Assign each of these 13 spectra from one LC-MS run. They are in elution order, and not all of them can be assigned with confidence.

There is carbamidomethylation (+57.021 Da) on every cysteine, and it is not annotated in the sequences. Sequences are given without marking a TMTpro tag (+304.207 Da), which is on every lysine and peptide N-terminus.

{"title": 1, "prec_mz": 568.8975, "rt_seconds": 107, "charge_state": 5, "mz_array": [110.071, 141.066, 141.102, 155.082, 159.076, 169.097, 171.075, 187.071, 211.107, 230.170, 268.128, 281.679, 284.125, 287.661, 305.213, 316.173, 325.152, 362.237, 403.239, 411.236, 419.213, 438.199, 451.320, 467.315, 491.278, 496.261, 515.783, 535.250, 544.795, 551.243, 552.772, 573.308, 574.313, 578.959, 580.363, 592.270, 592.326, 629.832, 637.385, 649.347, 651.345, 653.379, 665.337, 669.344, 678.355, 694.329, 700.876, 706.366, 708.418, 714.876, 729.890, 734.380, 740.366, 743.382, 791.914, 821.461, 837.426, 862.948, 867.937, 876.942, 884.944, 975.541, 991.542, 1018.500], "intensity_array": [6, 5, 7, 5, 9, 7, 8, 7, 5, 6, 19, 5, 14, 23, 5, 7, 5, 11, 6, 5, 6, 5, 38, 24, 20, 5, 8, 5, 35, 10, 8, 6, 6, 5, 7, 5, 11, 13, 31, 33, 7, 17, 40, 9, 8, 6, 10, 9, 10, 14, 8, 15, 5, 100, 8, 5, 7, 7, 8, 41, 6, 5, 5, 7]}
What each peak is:
| m/z | ion |
|---|---|
| 743.382 | b13^2+ |
| 876.942 | b16^2+ |
| 665.337 | b11^2+ |
| 451.320 | y1 |
| 544.795 | y8^2+ |
| 649.347 | b4 |
| 637.385 | y3 |
| 491.278 | b2 |
| 268.128 | int(GPP[Oxidation]) |
| 734.380 | b13-18^2+ |
| 714.876 | b12^2+ |
| 284.125 | int(P[Oxidation]GP[Oxidation]) |
| 629.832 | y10^2+ |
| 592.326 | b3 |
| 362.237 | b1 |
| 551.243 | int(PP[Oxidation]GP[Oxidation]P[Oxidation]G) |
| 708.418 | y4 |
| 706.366 | b12-17^2+ |
| 159.076 | int(TG) |
| 515.783 | b8^2+ |
| 867.937 | b16-18^2+ |
| 678.355 | y11^2+ |
| 791.914 | b14^2+ |
| 171.075 | int(P[Oxidation]G) |
| 169.097 | int(PA) |
| 187.071 | int(GE) |
| 141.102 | int(PA-28) |
| 1018.500 | b19^2+ |
| 580.363 | y2 |
| 574.313 | b3-18 |
| 403.239 | y5^2+ |
| 573.308 | y9^2+ |
| 211.107 | int(PP[Oxidation]) |
| 305.213 | tag ion |
| 325.152 | int(GPP[Oxidation]G) |
| 141.066 | int(TG-18) |
| 155.082 | int(GP) |
| 281.679 | y2-18^2+ |
| 975.541 | y7 |
Top candidate: GETGPAGRP[Oxidation]GEVGPP[Oxidation]GP[Oxidation]P[Oxidation]GPAGEK, tentative, 45%; else GETGPAGRP[Oxidation]GEVGPP[Oxidation]GPP[Oxidation]GP[Oxidation]AGEK, speculative, 25%
The site of the modification is ambiguous.

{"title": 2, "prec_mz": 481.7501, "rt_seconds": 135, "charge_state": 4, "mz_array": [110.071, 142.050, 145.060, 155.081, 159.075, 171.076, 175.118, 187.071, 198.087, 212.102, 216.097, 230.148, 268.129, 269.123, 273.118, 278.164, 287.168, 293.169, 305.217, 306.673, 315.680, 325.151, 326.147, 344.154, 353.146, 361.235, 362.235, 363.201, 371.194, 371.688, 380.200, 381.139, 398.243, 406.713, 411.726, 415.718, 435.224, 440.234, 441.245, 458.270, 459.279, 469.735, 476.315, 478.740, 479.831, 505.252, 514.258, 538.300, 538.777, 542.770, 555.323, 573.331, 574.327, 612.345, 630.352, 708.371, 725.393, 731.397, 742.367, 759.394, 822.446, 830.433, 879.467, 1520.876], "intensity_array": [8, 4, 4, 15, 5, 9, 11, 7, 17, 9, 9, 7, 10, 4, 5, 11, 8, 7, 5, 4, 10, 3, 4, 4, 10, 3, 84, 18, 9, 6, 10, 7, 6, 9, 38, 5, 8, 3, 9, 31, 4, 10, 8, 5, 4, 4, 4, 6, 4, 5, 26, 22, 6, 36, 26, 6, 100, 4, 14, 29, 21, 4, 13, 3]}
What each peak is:
| m/z | ion |
|---|---|
| 725.393 | y7 |
| 362.235 | b1 |
| 411.726 | y8^2+ |
| 612.345 | y6 |
| 458.270 | y4 |
| 759.394 | b5 |
| 630.352 | b4 |
| 555.323 | y5 |
| 573.331 | b3 |
| 822.446 | y8 |
| 363.201 | y7^2+ |
| 198.087 | int(AGS-18) |
| 155.081 | int(GP) |
| 742.367 | b5-17 |
| 879.467 | y9 |
| 278.164 | y5^2+ |
| 175.118 | y1 |
| 268.129 | int(GPP[Oxidation]) |
| 171.076 | int(P[Oxidation]G) |
| 212.102 | int(PN) |
| 441.245 | y4-17 |
| 216.097 | int(AGS) |
| 187.071 | int(GE) |
| 708.371 | y7-17 |
| 538.300 | y5-17 |
| 159.075 | int(SA) |
| 273.118 | int(GSAG) |
| 269.123 | int(PNG) |
| 731.397 | a5 |
| 145.060 | int(GS) |
| 830.433 | b6 |
| 306.673 | y6^2+ |
| 538.777 | y12-18^2+ |
| 440.234 | y9^2+ |
| 325.151 | int(GPP[Oxidation]G) |
Top candidate: GPNGEAGSAGPP[Oxidation]GPP[Oxidation]GLR, fair, 75%

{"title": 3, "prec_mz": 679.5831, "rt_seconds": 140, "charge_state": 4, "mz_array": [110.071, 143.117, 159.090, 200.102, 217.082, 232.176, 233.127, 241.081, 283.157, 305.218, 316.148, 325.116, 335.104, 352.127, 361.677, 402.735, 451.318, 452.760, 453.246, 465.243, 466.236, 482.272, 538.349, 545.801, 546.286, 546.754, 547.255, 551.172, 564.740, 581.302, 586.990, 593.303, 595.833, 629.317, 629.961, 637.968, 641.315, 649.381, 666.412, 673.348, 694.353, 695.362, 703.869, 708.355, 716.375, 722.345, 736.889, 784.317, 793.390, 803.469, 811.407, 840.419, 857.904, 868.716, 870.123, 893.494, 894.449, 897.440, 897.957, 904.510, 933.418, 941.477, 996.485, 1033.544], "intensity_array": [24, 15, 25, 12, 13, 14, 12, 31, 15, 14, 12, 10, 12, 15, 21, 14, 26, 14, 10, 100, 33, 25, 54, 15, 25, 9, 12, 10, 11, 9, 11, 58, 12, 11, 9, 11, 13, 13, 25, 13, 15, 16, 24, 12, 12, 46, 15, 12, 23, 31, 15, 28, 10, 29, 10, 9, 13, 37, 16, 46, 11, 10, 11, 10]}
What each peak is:
| m/z | ion |
|---|---|
| 465.243 | b1 |
| 593.303 | b2 |
| 538.349 | y2 |
| 722.345 | b3 |
| 904.510 | y5 |
| 803.469 | y4 |
| 451.318 | y1 |
| 666.412 | y3 |
| 159.090 | imm. W |
| 110.071 | imm. H |
| 793.390 | b4 |
| 695.362 | a3 isotope |
| 694.353 | a3 |
| 811.407 | y11^2+ |
| 545.801 | y6^2+ |
| 452.760 | y5^2+ |
| 649.381 | y3-17 |
| 217.082 | int(SE) |
| 200.102 | int(AQ) |
| 316.148 | int(SEV) |
| 996.485 | y15^2+ |
Top candidate: CQEAQNGSESEVWTHQSK at M+2, firm, 99%
PTMs: only the fixed ones | Protein match: Protein SGT1 homolog (SUGT1, Q9Y2Z0) | Protein positions: 154-171 | Order not shown by the fragments: Q5-G7, S8-V12

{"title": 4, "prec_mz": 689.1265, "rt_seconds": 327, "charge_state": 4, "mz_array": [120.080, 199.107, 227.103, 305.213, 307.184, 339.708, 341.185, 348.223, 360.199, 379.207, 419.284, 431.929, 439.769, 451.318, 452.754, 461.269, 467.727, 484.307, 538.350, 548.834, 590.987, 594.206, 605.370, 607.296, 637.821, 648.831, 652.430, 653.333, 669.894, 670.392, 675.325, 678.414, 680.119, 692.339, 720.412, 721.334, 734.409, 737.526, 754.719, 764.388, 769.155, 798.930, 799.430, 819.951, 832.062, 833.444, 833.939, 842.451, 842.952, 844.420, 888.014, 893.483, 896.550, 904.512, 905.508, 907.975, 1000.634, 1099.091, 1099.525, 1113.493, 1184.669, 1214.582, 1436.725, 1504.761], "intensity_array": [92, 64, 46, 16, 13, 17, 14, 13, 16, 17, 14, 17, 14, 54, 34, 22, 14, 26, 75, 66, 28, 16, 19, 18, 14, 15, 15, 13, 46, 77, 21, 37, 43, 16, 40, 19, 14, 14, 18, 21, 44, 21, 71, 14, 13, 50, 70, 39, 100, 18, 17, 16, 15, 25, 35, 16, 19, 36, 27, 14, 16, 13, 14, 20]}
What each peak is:
| m/z | ion |
|---|---|
| 842.952 | b9^2+ isotope |
| 120.080 | imm. F |
| 670.392 | b6^2+ isotope |
| 538.350 | y2 |
| 799.430 | b8^2+ isotope |
| 833.939 | b9-17^2+ |
| 548.834 | b4^2+ |
| 451.318 | y1 |
| 833.444 | b9-18^2+ |
| 669.894 | b6^2+ |
| 842.451 | b9^2+ |
| 484.307 | b3^2+ |
| 798.930 | b8^2+ |
| 605.370 | b5^2+ |
| 305.213 | tag ion |
| 734.409 | b7^2+ |
| 737.526 | b1 |
Top candidate: KTEELEEESFPERSK at M+3, good, 90%
PTMs: only the fixed ones | Protein match: Thyroid hormone receptor-associated protein 3 (THRAP3, Q9Y2W1) | Protein positions: 486-500 | Order not shown by the fragments: T2-E3, F10-R13

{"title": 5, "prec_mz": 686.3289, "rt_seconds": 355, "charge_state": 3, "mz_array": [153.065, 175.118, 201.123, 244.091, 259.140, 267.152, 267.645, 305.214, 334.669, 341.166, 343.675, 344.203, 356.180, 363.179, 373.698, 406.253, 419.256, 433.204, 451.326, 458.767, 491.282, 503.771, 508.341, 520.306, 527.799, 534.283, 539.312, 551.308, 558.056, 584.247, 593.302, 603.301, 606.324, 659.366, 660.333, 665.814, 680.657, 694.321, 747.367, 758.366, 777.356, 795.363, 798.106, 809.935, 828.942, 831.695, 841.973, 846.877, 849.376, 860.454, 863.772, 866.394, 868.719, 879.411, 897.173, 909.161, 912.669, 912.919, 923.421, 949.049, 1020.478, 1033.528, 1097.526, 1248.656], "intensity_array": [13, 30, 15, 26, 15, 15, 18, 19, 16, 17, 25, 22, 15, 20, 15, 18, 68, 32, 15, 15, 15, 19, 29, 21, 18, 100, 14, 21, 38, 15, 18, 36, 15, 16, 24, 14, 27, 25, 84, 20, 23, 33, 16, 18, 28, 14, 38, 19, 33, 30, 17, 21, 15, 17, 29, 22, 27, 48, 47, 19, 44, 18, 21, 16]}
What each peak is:
| m/z | ion |
|---|---|
| 534.283 | b2 |
| 747.367 | y6 |
| 419.256 | b1 |
| 923.421 | b5 |
| 1020.478 | y8 |
| 795.363 | b4 |
| 433.204 | y3 |
| 175.118 | y1 |
| 860.454 | y7 |
| 694.321 | b3 |
| 660.333 | y5 |
| 777.356 | b4-18 |
| 305.214 | tag ion |
Top candidate: NDCTQLCLSLNEER at M+1, firm, 99%
PTMs: only the fixed ones | Protein match: Leucine zipper protein 1 (LUZP1, Q86V48) | Protein positions: 132-145 | Order not shown by the fragments: L10-N11

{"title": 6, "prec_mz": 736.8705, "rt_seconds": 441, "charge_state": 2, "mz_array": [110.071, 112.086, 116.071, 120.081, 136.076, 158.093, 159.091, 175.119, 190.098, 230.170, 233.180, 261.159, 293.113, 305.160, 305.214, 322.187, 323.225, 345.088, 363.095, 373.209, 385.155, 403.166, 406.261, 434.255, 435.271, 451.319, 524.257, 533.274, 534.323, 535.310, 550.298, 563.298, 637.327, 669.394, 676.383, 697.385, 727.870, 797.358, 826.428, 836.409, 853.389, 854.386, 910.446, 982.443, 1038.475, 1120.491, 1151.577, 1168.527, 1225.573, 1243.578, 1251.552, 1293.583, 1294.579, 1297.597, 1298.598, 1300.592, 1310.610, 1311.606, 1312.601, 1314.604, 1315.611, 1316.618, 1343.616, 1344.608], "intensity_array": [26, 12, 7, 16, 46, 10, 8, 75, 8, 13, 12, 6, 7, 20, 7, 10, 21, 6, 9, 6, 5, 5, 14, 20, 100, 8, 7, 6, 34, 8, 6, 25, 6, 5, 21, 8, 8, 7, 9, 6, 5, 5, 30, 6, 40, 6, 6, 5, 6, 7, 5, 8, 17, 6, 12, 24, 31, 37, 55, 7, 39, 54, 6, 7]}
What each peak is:
| m/z | ion |
|---|---|
| 435.271 | y3 |
| 175.119 | y1 |
| 1038.475 | b6 |
| 910.446 | y7 |
| 563.298 | b2 |
| 676.383 | b3 |
| 434.255 | b1 |
| 305.160 | y2-17 |
| 120.081 | imm. F |
| 406.261 | a1 |
| 112.086 | imm. R-17 |
| 322.187 | y2 |
| 158.093 | y1-17 |
| 363.095 | int(CSD) |
| 535.310 | a2 |
| 727.870 | precursor-18^2+ |
| 305.214 | tag ion |
| 797.358 | y6 |
| 345.088 | int(CSD-18) |
| 533.274 | y4-17 |
| 637.327 | y5 |
| 836.409 | b4 |
| 550.298 | y4 |
| 261.159 | int(LF) |
| 385.155 | int(ELC-18) |
| 403.166 | int(ELC) |
Top candidate: EELCSDLFR, firm, 99%
PTMs: only the fixed ones | Error: -2.5 ppm | Order not shown by the fragments: none

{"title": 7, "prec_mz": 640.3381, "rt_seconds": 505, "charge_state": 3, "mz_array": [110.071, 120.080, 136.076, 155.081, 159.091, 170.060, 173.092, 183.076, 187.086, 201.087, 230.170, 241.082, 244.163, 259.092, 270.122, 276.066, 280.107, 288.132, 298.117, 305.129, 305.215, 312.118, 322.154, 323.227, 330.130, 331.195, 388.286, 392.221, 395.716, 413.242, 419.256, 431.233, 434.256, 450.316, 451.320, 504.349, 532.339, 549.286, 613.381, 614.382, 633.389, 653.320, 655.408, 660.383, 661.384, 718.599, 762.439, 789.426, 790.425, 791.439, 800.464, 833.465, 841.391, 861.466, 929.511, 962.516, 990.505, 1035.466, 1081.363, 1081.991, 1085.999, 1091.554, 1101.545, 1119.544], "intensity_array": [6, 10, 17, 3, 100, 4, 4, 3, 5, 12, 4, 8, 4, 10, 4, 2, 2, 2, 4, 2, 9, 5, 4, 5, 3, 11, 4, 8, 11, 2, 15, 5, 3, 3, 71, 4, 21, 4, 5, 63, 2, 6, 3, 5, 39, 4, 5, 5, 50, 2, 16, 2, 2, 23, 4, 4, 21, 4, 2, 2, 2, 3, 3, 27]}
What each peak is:
| m/z | ion |
|---|---|
| 159.091 | imm. W |
| 451.320 | y1 |
| 614.382 | y2 |
| 790.425 | b4 |
| 661.384 | b3 |
| 1119.544 | b7 |
| 861.466 | b5 |
| 532.339 | b2 |
| 990.505 | b6 |
| 136.076 | imm. Y |
| 800.464 | y3 |
| 419.256 | b1 |
| 201.087 | int(EA) |
| 259.092 | int(Q[Deamidated]E) |
| 305.215 | tag ion |
| 392.221 | y3-17^2+ |
| 241.082 | int(Q[Deamidated]E-18) |
| 312.118 | int(Q[Deamidated]EA-18) |
| 962.516 | a6 |
| 173.092 | int(EA-28) |
| 929.511 | y4 |
| 504.349 | a2 |
| 330.130 | int(Q[Deamidated]EA) |
| 183.076 | int(EA-18) |
| 1091.554 | a7 |
| 1101.545 | b7-18 |
| 833.465 | a5 |
| 633.389 | a3 |
Top candidate: NLQ[Deamidated]EAEEWYK, firm, 99%
PTMs: deamidation on Q3 | Error: -2.3 ppm | Order not shown by the fragments: none

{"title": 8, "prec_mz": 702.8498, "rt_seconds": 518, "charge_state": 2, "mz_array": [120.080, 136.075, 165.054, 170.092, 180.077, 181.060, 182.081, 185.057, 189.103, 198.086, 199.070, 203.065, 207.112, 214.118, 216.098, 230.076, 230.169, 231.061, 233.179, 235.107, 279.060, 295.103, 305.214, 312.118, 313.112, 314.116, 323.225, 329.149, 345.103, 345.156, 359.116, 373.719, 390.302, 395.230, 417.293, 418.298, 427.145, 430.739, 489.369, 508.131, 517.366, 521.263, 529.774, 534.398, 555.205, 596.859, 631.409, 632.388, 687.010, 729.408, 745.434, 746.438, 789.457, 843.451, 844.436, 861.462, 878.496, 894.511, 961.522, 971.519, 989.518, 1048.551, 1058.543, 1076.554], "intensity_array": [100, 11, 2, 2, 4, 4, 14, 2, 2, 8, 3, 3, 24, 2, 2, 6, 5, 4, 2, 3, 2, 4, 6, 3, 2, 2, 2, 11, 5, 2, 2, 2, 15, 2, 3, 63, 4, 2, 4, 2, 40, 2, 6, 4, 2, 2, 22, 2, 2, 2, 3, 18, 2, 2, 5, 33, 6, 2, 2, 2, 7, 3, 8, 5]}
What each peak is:
| m/z | ion |
|---|---|
| 120.080 | imm. F |
| 418.298 | b1 |
| 517.366 | b2 |
| 861.462 | b5 |
| 207.112 | int(SF-28) |
| 631.409 | b3 |
| 746.438 | b4 |
| 390.302 | a1 |
| 182.081 | y1 |
| 329.149 | y2 |
| 136.075 | imm. Y |
| 1058.543 | b7-18 |
| 198.086 | int(QS-18) |
| 989.518 | b6 |
| 305.214 | tag ion |
| 230.076 | int(ND) |
| 844.436 | b5-17 |
| 345.103 | int(NDD) |
| 1076.554 | b7 |
| 231.061 | int(DD) |
| 489.369 | a2 |
| 235.107 | int(SF) |
| 1048.551 | a7 |
| 203.065 | int(DD-28) |
| 729.408 | b4-17 |
| 214.118 | int(VN) |
| 843.451 | b5-18 |
| 961.522 | a6 |
| 971.519 | b6-18 |
| 359.116 | int(DDQ) |
| 216.098 | int(QS) |
Top candidate: IVNDDQSFY, firm, 99%
PTMs: only the fixed ones | Error: -3.1 ppm | Order not shown by the fragments: none

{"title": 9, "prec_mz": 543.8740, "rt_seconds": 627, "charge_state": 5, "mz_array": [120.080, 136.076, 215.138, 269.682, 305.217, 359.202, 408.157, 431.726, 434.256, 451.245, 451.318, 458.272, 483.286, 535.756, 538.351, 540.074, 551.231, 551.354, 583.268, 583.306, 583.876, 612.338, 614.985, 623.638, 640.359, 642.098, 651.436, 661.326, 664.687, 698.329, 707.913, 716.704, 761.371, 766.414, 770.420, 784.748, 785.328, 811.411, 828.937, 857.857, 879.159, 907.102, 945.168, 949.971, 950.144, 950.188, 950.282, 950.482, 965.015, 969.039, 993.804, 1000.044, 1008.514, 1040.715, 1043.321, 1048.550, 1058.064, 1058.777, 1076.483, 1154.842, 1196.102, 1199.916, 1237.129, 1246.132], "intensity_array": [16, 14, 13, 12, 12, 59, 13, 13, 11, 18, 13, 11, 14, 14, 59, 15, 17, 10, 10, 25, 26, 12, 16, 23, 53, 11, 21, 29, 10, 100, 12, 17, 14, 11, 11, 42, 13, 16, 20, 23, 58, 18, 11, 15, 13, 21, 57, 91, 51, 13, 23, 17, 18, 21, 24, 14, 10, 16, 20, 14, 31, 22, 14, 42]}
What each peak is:
| m/z | ion |
|---|---|
| 698.329 | b3 |
| 538.351 | y2 |
| 583.306 | b2 |
| 651.436 | y3 |
| 811.411 | b4 |
| 120.080 | imm. F |
| 540.074 | precursor-18^5+ |
| 136.076 | imm. Y |
| 483.286 | y6^2+ |
| 451.318 | y1 |
| 305.217 | tag ion |
| 269.682 | y2^2+ |
| 766.414 | y10^2+ |
Top candidate: YDDIEGAN[Deamidated]YFQQANELSK at M+1, speculative, 35%; else YDDIEGANYFQQAN[Deamidated]ELSK at M+1, speculative, 10%; else YDDIEGANYFQQ[Deamidated]ANELSK at M+1, speculative, 5%; else YDDIEGANYFQ[Deamidated]QANELSK at M+1, speculative, 5%

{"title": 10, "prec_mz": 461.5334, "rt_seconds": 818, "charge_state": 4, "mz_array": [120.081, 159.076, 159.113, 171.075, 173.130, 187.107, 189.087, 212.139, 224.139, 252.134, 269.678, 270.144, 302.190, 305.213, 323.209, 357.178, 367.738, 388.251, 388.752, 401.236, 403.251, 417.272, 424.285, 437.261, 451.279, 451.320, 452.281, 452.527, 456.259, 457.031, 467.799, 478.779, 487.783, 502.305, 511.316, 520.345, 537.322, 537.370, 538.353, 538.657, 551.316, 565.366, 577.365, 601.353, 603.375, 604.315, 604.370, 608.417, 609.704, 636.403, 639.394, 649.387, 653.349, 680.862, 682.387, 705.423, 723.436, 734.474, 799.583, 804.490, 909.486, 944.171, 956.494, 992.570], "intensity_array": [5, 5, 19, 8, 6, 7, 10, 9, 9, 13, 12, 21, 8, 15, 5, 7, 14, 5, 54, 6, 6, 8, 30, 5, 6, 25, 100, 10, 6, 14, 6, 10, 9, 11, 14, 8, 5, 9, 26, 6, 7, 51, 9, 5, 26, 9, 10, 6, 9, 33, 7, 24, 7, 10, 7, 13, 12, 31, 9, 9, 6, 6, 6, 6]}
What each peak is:
| m/z | ion |
|---|---|
| 452.281 | b1 |
| 565.366 | b2 |
| 636.403 | b3 |
| 734.474 | y4 |
| 424.285 | a1 |
| 603.375 | y3-18 |
| 538.353 | y2 |
| 451.320 | y1 |
| 159.113 | int(SV-28) |
| 305.213 | tag ion |
| 367.738 | y4^2+ |
| 511.316 | y7^2+ |
| 457.031 | precursor-18^4+ |
| 705.423 | b4-18 |
| 723.436 | b4 |
| 269.678 | y2^2+ |
| 502.305 | y7-18^2+ |
| 604.370 | y9^2+ |
| 189.087 | int(ST) |
| 804.490 | b5-18 |
| 537.370 | a2 |
| 171.075 | int(T[Dehydrated]S) |
| 302.190 | y3-18^2+ |
| 417.272 | y5^2+ |
| 520.345 | y2-18 |
| 187.107 | int(SV) |
| 608.417 | a3 |
| 992.570 | b7-18 |
| 467.799 | y6^2+ |
| 120.081 | imm. F |
| 159.076 | int(AS) |
Top candidate: FLASVSTVLT[Dehydrated]SK, fair, 80%

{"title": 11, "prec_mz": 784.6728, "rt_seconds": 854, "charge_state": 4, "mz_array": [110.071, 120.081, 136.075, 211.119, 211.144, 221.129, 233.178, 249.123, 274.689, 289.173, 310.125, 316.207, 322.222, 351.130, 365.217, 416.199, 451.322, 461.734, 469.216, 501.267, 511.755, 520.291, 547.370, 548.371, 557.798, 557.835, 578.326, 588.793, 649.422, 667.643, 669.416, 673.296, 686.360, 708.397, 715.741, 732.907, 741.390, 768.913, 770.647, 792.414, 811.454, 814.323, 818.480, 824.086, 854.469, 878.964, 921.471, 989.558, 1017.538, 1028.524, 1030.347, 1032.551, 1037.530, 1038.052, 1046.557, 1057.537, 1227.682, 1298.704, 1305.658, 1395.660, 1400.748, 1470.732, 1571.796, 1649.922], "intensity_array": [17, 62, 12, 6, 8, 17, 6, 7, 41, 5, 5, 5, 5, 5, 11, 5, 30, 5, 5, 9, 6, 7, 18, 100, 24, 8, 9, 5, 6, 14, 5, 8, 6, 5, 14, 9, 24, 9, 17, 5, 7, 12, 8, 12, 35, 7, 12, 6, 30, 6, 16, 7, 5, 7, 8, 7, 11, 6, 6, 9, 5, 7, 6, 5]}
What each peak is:
| m/z | ion |
|---|---|
| 548.371 | y2 |
| 120.081 | imm. F |
| 274.689 | y2^2+ |
| 854.469 | b4 |
| 451.322 | y1 |
| 1017.538 | b5 |
| 741.390 | b3 |
| 557.798 | y7-17^2+ |
| 221.129 | int(FT-28) |
| 110.071 | imm. H |
| 136.075 | imm. Y |
| 1227.682 | b7 |
| 768.913 | b10^2+ |
| 578.326 | b2 |
| 211.144 | int(PL) |
| 1046.557 | b16^2+ |
| 249.123 | int(FT) |
| 520.291 | int(PLATH) |
| 649.422 | y3 |
| 1298.704 | b8 |
| 686.360 | y10-18^2+ |
| 316.207 | y3-18^2+ |
| 1037.530 | b16-18^2+ |
| 1649.922 | b11 |
Top candidate: WSYLYPLATHIPNSGSFTFTPK, firm, 99%
PTMs: only the fixed ones | Error: -3.4 ppm | Protein match: Sushi domain-containing protein 2 (SUSD2, Q9UGT4) | Protein positions: 214-235 | Order not shown by the fragments: W1-S2, P6-L7, T9-H10, P12-S16, F17-F19

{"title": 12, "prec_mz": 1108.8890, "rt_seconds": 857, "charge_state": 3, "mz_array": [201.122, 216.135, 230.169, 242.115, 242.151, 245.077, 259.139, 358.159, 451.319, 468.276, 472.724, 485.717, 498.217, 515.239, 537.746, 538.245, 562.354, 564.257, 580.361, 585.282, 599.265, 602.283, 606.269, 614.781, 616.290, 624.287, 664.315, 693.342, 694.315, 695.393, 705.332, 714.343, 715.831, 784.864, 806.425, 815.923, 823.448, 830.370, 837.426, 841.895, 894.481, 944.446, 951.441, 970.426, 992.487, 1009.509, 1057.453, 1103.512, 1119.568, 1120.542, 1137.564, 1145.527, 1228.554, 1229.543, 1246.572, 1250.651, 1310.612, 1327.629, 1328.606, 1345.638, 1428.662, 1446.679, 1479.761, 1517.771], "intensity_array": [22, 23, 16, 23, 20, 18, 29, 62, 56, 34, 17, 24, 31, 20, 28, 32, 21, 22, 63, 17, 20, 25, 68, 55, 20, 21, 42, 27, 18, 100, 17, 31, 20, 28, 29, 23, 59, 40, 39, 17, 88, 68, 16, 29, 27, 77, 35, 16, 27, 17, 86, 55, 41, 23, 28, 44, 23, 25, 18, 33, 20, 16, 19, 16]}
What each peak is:
| m/z | ion |
|---|---|
| 695.393 | y3 |
| 894.481 | y5 |
| 1137.564 | y7 |
| 1009.509 | y6 |
| 580.361 | y2 |
| 358.159 | int(LED) |
| 823.448 | y4 |
| 451.319 | y1 |
| 614.781 | b8-17^2+ |
| 1250.651 | y8 |
| 664.315 | b9-17^2+ |
| 1228.554 | b8-17 |
| 830.370 | b4 |
| 468.276 | b1 |
| 714.343 | b10-18^2+ |
| 806.425 | y4-17 |
| 992.487 | y6-17 |
| 1327.629 | b9-17 |
| 201.122 | int(TV) |
| 564.257 | b7-17^2+ |
| 562.354 | y2-18 |
| 242.151 | int(LQ) |
| 1428.662 | b10-17 |
| 245.077 | int(ED) |
| 1120.542 | y7-17 |
Top candidate: YSCDRSATVTRLEDLLQDAQDEK at M+3, fair, 80%; else YSCDRSATVTRLEDLLQ[Deamidated]DAQDEK at M+2, speculative, 10%
The 1 Da shift has two readings: isotope or deamidation.
Protein match: Plectin (PLEC, Q15149) | Protein positions: 886-908

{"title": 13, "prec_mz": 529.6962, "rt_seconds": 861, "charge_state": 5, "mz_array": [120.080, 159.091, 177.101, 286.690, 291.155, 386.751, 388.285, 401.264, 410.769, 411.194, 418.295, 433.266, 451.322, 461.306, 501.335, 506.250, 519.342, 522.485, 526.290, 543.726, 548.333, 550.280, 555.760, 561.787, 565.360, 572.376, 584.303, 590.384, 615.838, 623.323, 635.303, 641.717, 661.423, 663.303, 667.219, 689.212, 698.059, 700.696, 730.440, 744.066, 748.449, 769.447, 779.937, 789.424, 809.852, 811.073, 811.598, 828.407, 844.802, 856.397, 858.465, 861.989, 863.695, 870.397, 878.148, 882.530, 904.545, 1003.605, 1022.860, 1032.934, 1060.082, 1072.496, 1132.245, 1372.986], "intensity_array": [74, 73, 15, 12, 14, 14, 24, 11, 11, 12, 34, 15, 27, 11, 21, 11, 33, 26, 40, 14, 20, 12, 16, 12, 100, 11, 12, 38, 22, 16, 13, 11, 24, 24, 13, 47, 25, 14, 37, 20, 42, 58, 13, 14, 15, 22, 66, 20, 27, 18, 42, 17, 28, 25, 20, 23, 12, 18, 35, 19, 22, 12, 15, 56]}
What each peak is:
| m/z | ion |
|---|---|
| 565.360 | y2 |
| 120.080 | imm. F |
| 159.091 | imm. W |
| 769.447 | y4 |
| 748.449 | b5 |
| 526.290 | y6-17^2+ |
| 590.384 | b3 |
| 730.440 | b5-18 |
| 418.295 | b1 |
| 519.342 | b2 |
| 451.322 | y1 |
| 661.423 | b4 |
| 882.530 | y5 |
| 501.335 | b2-18 |
| 548.333 | y2-17 |
| 1003.605 | b8 |
| 904.545 | b7 |
| 572.376 | b3-18 |
Top candidate: LTAASVGVQGSGWGWLGFNK at M+1, firm, 99%
PTMs: only the fixed ones | Protein match: Superoxide dismutase [Mn], mitochondrial (SOD2, P04179) | Protein positions: 135-154 | Order not shown by the fragments: V6-G7, Q9-W15, G17-F18

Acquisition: Taxonomy: Homo sapiens. Recorded for this sample: run type: fraction series; material: spinal cord tissue; extract: high-pH reversed-phase peptide fraction; fraction: 54. The proteins were cleaved with trypsin. Acquisition details: instrument Orbitrap Astral, fragmentation HCD.